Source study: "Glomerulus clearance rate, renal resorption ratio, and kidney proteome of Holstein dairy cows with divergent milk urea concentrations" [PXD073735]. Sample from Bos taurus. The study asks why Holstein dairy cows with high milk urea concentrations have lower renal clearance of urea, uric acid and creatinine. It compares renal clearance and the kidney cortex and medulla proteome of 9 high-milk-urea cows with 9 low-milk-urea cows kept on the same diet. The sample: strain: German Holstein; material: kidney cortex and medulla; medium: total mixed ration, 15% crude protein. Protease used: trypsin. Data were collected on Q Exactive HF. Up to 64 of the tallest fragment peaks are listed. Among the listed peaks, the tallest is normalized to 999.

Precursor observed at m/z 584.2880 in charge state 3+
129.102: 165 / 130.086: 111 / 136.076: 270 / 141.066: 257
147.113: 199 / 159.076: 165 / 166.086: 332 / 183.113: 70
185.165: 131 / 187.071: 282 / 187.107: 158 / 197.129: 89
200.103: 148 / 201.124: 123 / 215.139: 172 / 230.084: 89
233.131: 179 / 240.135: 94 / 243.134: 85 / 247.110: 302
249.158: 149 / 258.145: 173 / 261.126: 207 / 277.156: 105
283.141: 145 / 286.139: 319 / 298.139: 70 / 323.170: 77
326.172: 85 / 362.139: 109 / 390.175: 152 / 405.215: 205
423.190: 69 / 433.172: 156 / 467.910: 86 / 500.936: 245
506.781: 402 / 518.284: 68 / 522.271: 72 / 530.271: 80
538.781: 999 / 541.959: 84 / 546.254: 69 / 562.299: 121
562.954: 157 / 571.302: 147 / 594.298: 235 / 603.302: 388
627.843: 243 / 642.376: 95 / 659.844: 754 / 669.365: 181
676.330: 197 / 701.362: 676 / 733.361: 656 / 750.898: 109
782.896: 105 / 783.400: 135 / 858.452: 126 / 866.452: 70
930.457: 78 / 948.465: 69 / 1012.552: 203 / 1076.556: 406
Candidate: ADVM[Oxidation]LEPFRPGVM[Oxidation]EK [99%]
Modifications: oxidation on M4 and oxidation on M13 | Chemical formula: C76H123N19O24S2 | Mass error: -0.5 ppm | Cleavages seen: 8 of 14 | Neutral mass: 1749.842 Da | Order not shown by the fragments: A1-D2, P7-R9, P10-V12, M13-E14
Fragment assignments: 147.113 -> y_1, 423.190 -> y_3, 676.330 -> y_6, 1076.556 -> y_9, 538.781 -> y_9 2+, 603.302 -> y_10 2+, 659.844 -> y_11 2+, 733.361 -> y_12 2+, 782.896 -> y_13 2+, 187.071 -> b_2, 286.139 -> b_3, 433.172 -> b_4, 546.254 -> b_5, 129.102 -> y_1-H2O, 130.086 -> y_1-NH3, 1012.552 -> y_9-CH4SO, 506.781 -> y_9-CH4SO 2+, 530.271 -> y_9-NH3 2+, 571.302 -> y_10-CH4SO 2+, 594.298 -> y_10-H2O 2+, 627.843 -> y_11-CH4SO 2+, 701.362 -> y_12-CH4SO 2+, 750.898 -> y_13-CH4SO 2+, 159.076 -> a_2, 258.145 -> a_3, 562.954 -> precursor-CH4SO 3+, 215.139 -> int(LE-CO), 233.131 -> int(M[Oxidation]L-CO), 243.134 -> int(LE), 247.110 -> int(VM[Oxidation]), 261.126 -> int(M[Oxidation]L), 362.139 -> int(DVM[Oxidation]), 783.400 -> y_13 2+ isotope